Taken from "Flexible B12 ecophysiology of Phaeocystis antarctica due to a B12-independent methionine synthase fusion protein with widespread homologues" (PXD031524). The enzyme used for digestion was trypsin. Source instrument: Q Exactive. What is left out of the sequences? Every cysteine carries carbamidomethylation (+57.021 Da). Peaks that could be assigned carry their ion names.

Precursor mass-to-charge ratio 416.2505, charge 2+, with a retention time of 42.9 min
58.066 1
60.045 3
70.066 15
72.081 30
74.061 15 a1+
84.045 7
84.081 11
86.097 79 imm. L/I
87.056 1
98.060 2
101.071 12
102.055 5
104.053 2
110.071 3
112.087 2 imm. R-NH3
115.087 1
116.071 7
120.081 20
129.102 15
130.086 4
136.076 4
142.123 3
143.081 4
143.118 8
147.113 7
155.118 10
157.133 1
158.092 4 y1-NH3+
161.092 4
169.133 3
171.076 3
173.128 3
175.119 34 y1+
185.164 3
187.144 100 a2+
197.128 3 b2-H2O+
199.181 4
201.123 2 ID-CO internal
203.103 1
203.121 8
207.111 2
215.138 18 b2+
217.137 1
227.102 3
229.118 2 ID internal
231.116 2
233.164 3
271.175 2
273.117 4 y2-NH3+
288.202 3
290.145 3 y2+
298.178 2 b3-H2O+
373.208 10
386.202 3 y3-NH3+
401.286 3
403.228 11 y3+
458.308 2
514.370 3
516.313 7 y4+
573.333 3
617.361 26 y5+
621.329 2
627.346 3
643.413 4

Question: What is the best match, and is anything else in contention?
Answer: TLTLIDR (prob. 0.99)